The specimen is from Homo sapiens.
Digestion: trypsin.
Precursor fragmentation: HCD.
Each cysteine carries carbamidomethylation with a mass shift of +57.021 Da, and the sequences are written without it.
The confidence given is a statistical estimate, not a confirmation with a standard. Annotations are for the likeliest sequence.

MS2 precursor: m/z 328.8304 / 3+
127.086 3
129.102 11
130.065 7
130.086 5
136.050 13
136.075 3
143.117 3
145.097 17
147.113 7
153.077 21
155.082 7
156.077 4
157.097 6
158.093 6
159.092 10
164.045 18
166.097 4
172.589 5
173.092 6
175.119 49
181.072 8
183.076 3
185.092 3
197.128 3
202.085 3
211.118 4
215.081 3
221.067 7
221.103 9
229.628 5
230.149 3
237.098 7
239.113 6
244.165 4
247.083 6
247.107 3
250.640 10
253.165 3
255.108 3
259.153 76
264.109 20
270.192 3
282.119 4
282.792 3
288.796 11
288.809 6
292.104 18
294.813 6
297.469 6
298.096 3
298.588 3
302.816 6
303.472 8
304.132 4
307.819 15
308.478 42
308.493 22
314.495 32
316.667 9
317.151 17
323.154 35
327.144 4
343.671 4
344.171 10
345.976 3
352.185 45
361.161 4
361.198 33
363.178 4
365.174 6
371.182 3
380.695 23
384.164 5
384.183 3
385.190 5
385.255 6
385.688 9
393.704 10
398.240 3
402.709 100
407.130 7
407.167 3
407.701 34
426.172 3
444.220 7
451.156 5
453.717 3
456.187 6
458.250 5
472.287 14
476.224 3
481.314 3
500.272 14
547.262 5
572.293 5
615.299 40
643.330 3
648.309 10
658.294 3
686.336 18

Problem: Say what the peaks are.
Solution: y1 175.119 | y2 361.198 | y3++ 259.153 | y4++ 316.667 | y5++ 352.185 | y6++ 402.709 | b1 181.072 | b2 282.119 | y1-NH3 158.093 | y2-NH3 344.171 | y2-NH3++ 172.589 | y3-NH3 500.272 | y3-NH3++ 250.640 | y4-NH3 615.299 | y5-NH3 686.336 | y5-NH3++ 343.671 | y6-H2O++ 393.704 | b2-H2O 264.109 | b5-NH3++ 304.132 | a1 153.077 | parent-NH3+++ 323.154 | internal TA-CO 145.097 | internal TA-H2O 155.082 | internal TA 173.092 | internal TADR 444.220 | imm W 159.092

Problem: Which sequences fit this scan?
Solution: (carb)-HTADRWR [99%]